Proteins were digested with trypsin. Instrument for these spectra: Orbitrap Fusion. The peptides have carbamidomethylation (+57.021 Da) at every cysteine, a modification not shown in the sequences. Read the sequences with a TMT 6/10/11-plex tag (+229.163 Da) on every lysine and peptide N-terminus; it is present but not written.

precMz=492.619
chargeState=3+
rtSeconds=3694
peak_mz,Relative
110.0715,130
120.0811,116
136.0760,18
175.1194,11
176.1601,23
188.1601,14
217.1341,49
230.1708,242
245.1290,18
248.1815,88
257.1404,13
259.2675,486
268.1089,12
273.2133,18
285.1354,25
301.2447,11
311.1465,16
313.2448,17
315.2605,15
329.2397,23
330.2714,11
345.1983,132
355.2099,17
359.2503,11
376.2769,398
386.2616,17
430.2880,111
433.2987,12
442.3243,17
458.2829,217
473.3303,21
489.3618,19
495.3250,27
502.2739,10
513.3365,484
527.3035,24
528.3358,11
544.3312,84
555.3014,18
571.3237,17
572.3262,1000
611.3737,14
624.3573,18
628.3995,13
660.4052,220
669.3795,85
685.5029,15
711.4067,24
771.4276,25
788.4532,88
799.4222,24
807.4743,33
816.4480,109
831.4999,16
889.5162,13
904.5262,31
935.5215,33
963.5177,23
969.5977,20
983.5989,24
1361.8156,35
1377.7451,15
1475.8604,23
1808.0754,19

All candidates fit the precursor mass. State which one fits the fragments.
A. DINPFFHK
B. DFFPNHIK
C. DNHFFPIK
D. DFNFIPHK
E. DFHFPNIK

Candidate A, DINPFFHK. Matched ions (b and y): 11 for A, 3 for B, 3 for C, 4 for D and 3 for E.

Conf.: 99%
Matched peaks:
110.07 imm H
120.08 imm F
217.13 internal PF-CO
230.17 whole tag
245.13 internal PF
257.14 internal FH-CO
285.14 internal FH
345.20 b1
359.25 y1-NH3
376.28 y1
430.29 a2
458.28 b2
495.33 y2-H2O
513.34 y2
544.33 a3
555.30 b3-NH3
572.33 b3
660.41 y3
669.38 b4
788.45 a5
799.42 b5-NH3
807.47 y4
816.45 b5
904.53 y5
935.52 a6
963.52 b6